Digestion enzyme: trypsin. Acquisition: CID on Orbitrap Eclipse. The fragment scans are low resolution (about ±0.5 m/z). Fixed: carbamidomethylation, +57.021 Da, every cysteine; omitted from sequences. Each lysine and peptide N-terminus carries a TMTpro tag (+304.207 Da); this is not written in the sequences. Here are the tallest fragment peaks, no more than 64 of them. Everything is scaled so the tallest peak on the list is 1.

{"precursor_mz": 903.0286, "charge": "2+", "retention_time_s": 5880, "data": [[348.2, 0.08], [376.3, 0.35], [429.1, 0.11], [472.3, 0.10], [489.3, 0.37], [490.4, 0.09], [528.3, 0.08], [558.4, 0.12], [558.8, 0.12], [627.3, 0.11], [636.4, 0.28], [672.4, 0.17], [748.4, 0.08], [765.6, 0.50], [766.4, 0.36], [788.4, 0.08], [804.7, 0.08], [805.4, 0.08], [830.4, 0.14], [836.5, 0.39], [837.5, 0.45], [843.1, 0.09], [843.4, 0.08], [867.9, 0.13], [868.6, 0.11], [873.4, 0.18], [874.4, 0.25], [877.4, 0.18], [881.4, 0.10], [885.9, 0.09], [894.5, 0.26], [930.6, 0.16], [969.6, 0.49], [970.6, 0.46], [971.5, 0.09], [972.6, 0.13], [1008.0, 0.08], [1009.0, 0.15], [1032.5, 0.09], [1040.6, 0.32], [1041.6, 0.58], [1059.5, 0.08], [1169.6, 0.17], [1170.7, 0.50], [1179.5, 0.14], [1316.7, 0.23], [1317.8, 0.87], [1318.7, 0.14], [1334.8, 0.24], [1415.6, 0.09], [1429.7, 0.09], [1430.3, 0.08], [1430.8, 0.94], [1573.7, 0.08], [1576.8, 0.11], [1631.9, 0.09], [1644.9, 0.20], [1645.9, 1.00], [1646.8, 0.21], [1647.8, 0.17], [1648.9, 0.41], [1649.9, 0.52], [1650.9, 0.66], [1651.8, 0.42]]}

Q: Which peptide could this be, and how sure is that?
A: ALFEAPTVAELALR
How sure: 99%

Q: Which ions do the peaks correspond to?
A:
- 472.3: y4
- 672.4: y6
- 969.6: y9
- 1040.6: y10
- 1169.6: y11
- 1316.7: y12
- 1429.7: y13
- 376.3: b1
- 489.3: b2
- 636.4: b3
- 765.6: b4
- 836.5: b5
- 748.4: b4-NH3
- 348.2: a1
- 490.4: b2 isotope

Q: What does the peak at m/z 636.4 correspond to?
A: The peak at m/z 636.4 is b3: the first 3 residues (ALF), charge 1+.

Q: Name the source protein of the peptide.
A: Siderophore biosynthesis non-ribosomal peptide synthetase modules (KY5_0291, A0A291Q0P4), residues 1036 to 1049.

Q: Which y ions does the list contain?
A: y4, y6, y9, y10, y11, y12 and y13.